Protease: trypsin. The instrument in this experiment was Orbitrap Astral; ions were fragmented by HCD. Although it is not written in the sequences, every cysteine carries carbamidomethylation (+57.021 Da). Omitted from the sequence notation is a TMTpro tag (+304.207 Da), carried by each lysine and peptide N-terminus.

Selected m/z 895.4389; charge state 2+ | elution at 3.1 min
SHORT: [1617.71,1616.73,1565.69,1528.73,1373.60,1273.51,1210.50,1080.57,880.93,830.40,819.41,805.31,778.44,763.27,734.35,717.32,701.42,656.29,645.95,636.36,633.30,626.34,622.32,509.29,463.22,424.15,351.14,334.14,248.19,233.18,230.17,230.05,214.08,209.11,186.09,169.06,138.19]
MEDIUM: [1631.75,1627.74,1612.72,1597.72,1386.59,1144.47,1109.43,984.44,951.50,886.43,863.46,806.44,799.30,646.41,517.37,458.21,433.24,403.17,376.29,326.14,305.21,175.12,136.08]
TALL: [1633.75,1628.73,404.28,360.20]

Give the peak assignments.
| m/z | ion |
|---|---|
| 175.12 | y1 +R |
| 360.20 | y3 +GQ |
| 633.30 | y6 +SAD |
| 734.35 | y7 +T |
| 984.44 | y9 +SY |
| 1144.47 | y10 +C |
| 1273.51 | y11 +E |
| 1386.59 | y12 +I |
| 404.28 | b1 +V |
| 517.37 | b2 +I |
| 646.41 | b3 +E |
| 806.44 | b4 +C |
| 717.32 | y7-NH3 |
| 376.29 | a1 |
| 886.43 | precursor-H2O²⁺ |
| 186.09 | internal-GQ |
| 403.17 | internal-IEC |
| 136.08 | immonium Y |
| 305.21 | intact tag |

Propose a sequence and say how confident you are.
VIECSYTSADGQR
Chance of being right: 0.99

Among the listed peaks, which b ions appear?
b1, b2, b3 and b4.

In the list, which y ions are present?
y1, y3, y6, y7, y9, y10, y11 and y12.